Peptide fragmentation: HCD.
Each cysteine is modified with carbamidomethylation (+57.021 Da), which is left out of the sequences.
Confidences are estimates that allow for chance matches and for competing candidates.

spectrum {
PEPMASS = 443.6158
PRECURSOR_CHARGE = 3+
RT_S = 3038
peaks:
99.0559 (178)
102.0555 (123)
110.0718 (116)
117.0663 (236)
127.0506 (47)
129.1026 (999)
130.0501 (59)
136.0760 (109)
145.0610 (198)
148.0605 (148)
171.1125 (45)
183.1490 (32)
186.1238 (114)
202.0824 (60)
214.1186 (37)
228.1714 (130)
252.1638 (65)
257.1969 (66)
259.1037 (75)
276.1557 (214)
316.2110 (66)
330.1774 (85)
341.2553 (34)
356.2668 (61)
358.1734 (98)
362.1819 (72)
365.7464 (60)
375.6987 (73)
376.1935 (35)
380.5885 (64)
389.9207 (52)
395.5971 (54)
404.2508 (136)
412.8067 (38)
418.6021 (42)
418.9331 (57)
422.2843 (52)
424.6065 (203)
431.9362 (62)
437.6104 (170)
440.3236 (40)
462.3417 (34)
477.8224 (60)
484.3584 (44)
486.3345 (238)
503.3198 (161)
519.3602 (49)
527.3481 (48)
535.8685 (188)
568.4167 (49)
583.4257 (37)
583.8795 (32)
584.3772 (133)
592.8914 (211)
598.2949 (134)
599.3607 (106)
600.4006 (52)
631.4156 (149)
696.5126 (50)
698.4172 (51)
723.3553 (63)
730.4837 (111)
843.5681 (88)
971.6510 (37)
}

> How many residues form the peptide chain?
The peptide has 12 residues.

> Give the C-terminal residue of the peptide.
E (glutamate).

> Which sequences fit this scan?
GSNVKIVKVKKE
Reliability: almost certain

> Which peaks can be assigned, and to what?
148.0605 → y1
276.1557 → y2
404.2508 → y3
503.3198 → y4
252.1638 → y4 2+
631.4156 → y5
316.2110 → y5 2+
730.4837 → y6
365.7464 → y6 2+
843.5681 → y7
422.2843 → y7 2+
486.3345 → y8 2+
535.8685 → y9 2+
592.8914 → y10 2+
395.5971 → y10 3+
424.6065 → y11 3+
145.0610 → b2
259.1037 → b3
358.1734 → b4
698.4172 → b7
527.3481 → b10 2+
130.0501 → y1-H2O
477.8224 → y8-NH3 2+
583.8795 → y10-H2O 2+
584.3772 → y10-NH3 2+
127.0506 → b2-H2O
117.0663 → a2
330.1774 → a4
437.6104 → prec-H2O 3+
186.1238 → internal-NV-CO
202.0824 → internal-SN
214.1186 → internal-NV
228.1714 → internal-VK
257.1969 → internal-KK
341.2553 → internal-VKI
356.2668 → internal-KVK
440.3236 → internal-VKIV
484.3584 → internal-KVKK
102.0555 → imm E